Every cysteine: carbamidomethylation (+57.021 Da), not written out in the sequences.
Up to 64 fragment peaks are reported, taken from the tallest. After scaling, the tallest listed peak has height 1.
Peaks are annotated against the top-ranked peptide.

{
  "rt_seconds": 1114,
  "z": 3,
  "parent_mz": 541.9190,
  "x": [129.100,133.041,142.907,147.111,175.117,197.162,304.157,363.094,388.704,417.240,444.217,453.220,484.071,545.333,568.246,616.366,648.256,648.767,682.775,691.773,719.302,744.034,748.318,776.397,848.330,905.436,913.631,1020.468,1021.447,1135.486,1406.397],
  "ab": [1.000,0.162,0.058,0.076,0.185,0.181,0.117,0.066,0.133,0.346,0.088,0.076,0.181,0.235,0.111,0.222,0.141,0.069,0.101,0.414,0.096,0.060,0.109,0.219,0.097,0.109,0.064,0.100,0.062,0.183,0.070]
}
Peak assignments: 175.117 y1 +R, 304.157 y2 +E, 417.240 y3 +L, 545.333 y4 +K, 616.366 y5 +A, 776.397 y6 +C, 388.704 y6^2+, 905.436 y7 +E, 453.220 y7^2+, 1020.468 y8 +D, 1135.486 y9 +D, 568.246 y9^2+, 648.256 y10^2+ +C, 691.773 y11^2+ +S, 748.318 y12^2+ +L, 848.330 b7, 444.217 y7-H2O^2+, 682.775 y11-H2O^2+, 363.094 internal-SCD, 133.041 imm C(cam)
Likeliest peptide: KLSCDDECAKLER (0.99)
Chemical formula: C64H110N20O25S2
Theoretical neutral mass: 1622.7392 Da
Error: -2.5 ppm
Matched intensity: 63%
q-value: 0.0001

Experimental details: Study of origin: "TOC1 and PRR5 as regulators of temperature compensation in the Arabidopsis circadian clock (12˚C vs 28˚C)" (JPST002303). Sample source (organism): Arabidopsis thaliana. Digestion of the proteins employed trypsin. Fragment spectra were generated by HCD and measured on Orbitrap Exploris 480.